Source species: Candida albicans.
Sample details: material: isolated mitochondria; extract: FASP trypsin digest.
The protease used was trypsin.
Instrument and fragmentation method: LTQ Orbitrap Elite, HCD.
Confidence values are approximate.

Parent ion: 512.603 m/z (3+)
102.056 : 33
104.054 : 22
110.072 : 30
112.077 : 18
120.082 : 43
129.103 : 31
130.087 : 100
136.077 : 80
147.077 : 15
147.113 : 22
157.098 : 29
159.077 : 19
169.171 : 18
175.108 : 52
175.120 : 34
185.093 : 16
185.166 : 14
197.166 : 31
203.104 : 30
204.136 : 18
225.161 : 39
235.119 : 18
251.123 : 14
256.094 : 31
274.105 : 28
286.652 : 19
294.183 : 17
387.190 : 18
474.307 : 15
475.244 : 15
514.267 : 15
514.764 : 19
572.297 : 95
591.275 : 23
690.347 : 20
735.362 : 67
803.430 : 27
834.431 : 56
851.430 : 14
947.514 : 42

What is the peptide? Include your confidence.
* TTGSEILVYPHYR (firm, 99%)

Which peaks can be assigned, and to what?
y(1) at 175.120, y(3) at 475.244, y(4) at 572.297, y(4)²⁺ at 286.652, y(5) at 735.362, y(6) at 834.431, y(7) at 947.514, b(2) at 203.104, b(2)-H2O at 185.093, a(2) at 175.108, int TG at 159.077, int PH at 235.119, int GSE-H2O at 256.094, int GSE at 274.105, int GSEI at 387.190, immonium E at 102.056, immonium H at 110.072, immonium Y at 136.077

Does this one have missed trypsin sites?
It has none.

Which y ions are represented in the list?
y1, y3, y4, y5, y6 and y7.

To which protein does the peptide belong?
Lon protease homolog, mitochondrial (PIM1, Q5A6N1), residues 262 to 274.

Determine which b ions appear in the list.
b2.